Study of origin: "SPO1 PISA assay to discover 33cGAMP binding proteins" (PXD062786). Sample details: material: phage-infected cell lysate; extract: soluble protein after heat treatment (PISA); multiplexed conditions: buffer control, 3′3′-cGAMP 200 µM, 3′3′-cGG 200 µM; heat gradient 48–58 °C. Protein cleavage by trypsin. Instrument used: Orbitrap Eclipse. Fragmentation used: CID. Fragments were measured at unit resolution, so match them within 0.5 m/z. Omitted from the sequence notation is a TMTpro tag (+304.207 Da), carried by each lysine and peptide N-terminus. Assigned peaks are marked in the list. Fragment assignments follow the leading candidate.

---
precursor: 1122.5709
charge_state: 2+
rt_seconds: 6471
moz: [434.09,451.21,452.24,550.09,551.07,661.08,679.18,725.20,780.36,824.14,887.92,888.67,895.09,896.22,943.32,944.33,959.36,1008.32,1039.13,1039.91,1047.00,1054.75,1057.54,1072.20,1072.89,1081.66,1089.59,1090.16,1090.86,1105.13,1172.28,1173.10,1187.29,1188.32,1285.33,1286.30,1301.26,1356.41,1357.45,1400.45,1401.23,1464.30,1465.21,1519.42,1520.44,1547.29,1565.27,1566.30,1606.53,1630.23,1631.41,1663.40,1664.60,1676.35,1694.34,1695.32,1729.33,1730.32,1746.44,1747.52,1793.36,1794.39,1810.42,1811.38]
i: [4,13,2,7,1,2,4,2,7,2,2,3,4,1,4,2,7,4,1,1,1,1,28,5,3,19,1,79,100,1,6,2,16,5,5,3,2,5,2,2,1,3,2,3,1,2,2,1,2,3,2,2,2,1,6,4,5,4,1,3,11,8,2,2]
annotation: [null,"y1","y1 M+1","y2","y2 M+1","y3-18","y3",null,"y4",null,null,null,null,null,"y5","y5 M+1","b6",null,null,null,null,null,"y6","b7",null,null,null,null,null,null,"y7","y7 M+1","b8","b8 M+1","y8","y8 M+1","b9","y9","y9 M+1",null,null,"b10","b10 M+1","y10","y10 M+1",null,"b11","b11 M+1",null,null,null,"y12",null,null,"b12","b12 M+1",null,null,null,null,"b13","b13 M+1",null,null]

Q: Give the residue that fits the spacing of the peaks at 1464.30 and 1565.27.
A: Gap of 100.97 observed, consistent with residue mass 101.05 for threonine (T).

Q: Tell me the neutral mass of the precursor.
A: In daltons, 2243.127, from (m/z − 1.00728) × 2.

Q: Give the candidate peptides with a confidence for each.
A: {"EM[Oxidation]GSYALDNYTEVK": "very strong, 99%"}

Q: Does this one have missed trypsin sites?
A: No missed cleavages.

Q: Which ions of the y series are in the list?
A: y1, y2, y3, y4, y5, y6, y7, y8, y9, y10 and y12.

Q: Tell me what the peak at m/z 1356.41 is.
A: m/z 1356.41, ion y9, the last 9 residues (ALDNYTEVK), charge 1+.